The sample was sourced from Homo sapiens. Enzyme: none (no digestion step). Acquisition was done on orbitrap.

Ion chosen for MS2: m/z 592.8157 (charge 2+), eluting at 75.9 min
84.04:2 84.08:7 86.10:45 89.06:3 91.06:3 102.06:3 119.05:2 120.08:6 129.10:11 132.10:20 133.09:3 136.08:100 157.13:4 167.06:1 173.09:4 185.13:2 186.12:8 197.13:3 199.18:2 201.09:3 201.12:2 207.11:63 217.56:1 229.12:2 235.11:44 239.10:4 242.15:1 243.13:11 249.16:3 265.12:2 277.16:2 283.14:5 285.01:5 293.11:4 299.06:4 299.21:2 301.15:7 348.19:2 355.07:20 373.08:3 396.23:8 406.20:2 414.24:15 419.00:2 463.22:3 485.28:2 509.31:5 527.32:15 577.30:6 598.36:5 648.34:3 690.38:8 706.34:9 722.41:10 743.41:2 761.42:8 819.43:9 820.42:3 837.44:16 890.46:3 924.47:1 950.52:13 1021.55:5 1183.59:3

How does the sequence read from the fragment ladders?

The precursor sits at m/z 592.8157 with charge 2+, so the neutral mass is 1183.617 Da.

y series, read from the C-terminus, beginning at water plus a proton (19.018):
y1 132.10: +113.08 = L/I
y 722.41: +590.31 = unidentified residues
y 837.44: +115.03 = D
y 950.52: +113.08 = L/I
y 1021.55: +71.03 = A
From the last y ion to the whole peptide (MH+): 163.07 = Y

b series read N-terminus first; origin at a proton (1.007):
b2 235.11: +234.10 = a gap consistent with A + Y, or F + S, or H + P
b3 348.19: +113.08 = L/I
b4 463.22: +115.03 = D
b6 648.34: +185.12 = a gap consistent with G + K
b7 761.42: +113.08 = L/I
b8 924.47: +163.05 = Y
(MH+ - H2O) less the final b ion: 242.14 = a gap consistent with E + L/I, or K + N

Between the cleavages of b 924.47 and y 132.10, by the precursor mass: 129.06 = E

Partial sequence: YALD(185.12 Da)LYEL. Any L could be I.

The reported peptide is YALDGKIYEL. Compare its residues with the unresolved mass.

185.12 = GK (calculated 185.116)
Peptide mass: 1183.612 Da (calculated).

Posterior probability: 99%
Ions assigned: 84.04 E-H2O immonium | 84.08 K-NH3 immonium | 86.10 L/I immonium | 102.06 E immonium | 132.10 y1 | 136.08 Y immonium | 157.13 int(AL-CO) | 185.13 int(AL) | 186.12 int(GK) | 201.12 int(LD-CO) | 207.11 a2 | 229.12 int(LD) | 235.11 b2 | 243.13 y2-H2O | 249.16 int(IY-CO) | 265.12 int(YE-CO) | 277.16 int(IY) | 293.11 int(YE) | 299.21 int(GKI) | 301.15 int(DGK) | 348.19 b3 | 406.20 y3-H2O | 414.24 int(LDGK) | 463.22 b4 | 648.34 b6 | 722.41 y6 | 743.41 b7-H2O | 761.42 b7 | 819.43 y7-H2O | 837.44 y7 | 924.47 b8 | 950.52 y8 | 1021.55 y9